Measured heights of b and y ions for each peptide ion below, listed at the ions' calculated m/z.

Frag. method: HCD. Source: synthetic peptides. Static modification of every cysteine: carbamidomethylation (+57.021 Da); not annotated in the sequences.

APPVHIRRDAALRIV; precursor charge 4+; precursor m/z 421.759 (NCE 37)
(118.09,3) [y(1)],
(169.10,6) [b(2)],
(231.17,1) [y(2)],
(387.27,1) [y(3)],
(440.61,8) [y(11)^3],
(457.28,3) [y(8)^2],
(473.63,17) [y(12)^3],
(505.98,100) [y(13)^3],
(535.33,1) [y(9)^2],
(538.33,9) [y(14)^3],
(571.39,3) [y(5)],
(591.88,2) [y(10)^2],
(642.43,17) [y(6)],
(660.40,5) [y(11)^2],
(709.94,3) [y(12)^2],
(757.46,4) [y(7)],
(758.47,5) [y(13)^2]

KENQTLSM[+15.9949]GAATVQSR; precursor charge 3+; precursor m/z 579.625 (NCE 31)
(175.12,8) [y(1)],
(245.14,4) [y(4)^2],
(262.15,6) [y(2)],
(295.67,4) [y(5)^2],
(301.15,4) [b(5)^2],
(390.21,22) [y(3)],
(468.73,6) [y(9)^2],
(474.73,5) [b(8)^2],
(489.28,29) [y(4)],
(500.25,7) [b(4)],
(503.24,29) [b(9)^2],
(512.25,9) [y(10)^2],
(538.76,7) [b(10)^2],
(574.27,6) [b(11)^2],
(590.33,61) [y(5)],
(601.29,9) [b(5)],
(661.36,100) [y(6)],
(714.38,32) [b(6)],
(732.40,15) [y(7)],
(789.42,58) [y(8)],
(801.41,15) [b(7)],
(1005.47,20) [b(9)],
(1023.49,6) [y(10)],
(1076.50,5) [b(10)]

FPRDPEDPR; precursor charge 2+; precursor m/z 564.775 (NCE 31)
(175.12,8) [y(1)],
(245.13,1) [b(2)],
(272.17,100) [y(2)],
(401.23,1) [b(3)],
(516.26,9) [b(4)],
(742.35,2) [b(6)],
(857.38,73) [b(7)]

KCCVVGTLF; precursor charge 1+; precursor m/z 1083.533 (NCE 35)
(166.09,2) [y(1)],
(279.17,10) [y(2)],
(289.13,49) [b(2)],
(449.16,50) [b(3)],
(536.31,3) [y(5)],
(548.23,100) [b(4)],
(647.30,94) [b(5)],
(704.32,25) [b(6)],
(805.37,33) [b(7)],
(918.45,34) [b(8)]

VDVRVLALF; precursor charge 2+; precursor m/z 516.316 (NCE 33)
(166.09,70) [y(1)],
(215.10,3) [b(2)],
(279.17,15) [y(2)],
(285.17,1) [b(5)^2],
(341.72,2) [b(6)^2],
(350.21,1) [y(3)],
(377.23,1) [b(7)^2],
(470.27,5) [b(4)],
(569.34,6) [b(5)],
(682.42,19) [b(6)],
(718.46,2) [y(6)],
(753.46,100) [b(7)],
(817.53,7) [y(7)],
(866.55,48) [b(8)],
(932.56,6) [y(8)]